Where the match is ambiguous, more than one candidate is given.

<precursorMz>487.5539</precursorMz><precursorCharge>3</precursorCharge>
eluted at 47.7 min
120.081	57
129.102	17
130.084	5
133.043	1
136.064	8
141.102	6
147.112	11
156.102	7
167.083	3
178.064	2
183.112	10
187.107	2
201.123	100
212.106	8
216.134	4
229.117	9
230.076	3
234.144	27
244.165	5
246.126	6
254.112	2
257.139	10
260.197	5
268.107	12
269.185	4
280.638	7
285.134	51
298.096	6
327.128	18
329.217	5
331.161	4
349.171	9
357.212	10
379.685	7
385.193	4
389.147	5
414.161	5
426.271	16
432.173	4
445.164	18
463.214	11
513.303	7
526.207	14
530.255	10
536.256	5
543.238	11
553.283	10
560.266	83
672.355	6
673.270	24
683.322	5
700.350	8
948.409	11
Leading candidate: DLFHC[Carbamidomethyl]IDPNDSK
Match probability: 99%
Runners-up: none found
Mods: carbamidomethylation on C5; Error: -0.2 ppm; Matched intensity: 75%; Species: Homo sapiens; Observed mass: 1459.640 Da; Residues the ladder does not order: D1-L2, I6-D7
Peak assignments: y1 147.112 | y2 234.144 | y3 349.171 | y4 463.214 | y5 560.266 | y5 2+ 280.638 | y8 948.409 | y9 2+ 543.238 | b2 229.117 | b5 673.270 | y1-H2O 129.102 | y1-NH3 130.084 | y2-H2O 216.134 | y3-H2O 331.161 | a2 201.123 | internal ND 230.076 | internal FH-CO 257.139 | internal FH 285.134 | internal HC[Carbamidomethyl] 298.096 | internal DPN 327.128 | internal C[Carbamidomethyl]ID 389.147 | internal PNDS 414.161 | internal FHC[Carbamidomethyl] 445.164 | internal HC[Carbamidomethyl]ID 526.207 | F immonium 120.081 | C(cam) immonium 133.043

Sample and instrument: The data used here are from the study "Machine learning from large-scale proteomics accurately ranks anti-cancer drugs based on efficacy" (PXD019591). The sample is from Homo sapiens. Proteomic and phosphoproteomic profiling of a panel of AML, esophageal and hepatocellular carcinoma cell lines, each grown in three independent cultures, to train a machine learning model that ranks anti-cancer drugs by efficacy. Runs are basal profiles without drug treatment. Protein cleavage by trypsin. The instrument in this experiment was Q Exactive Plus.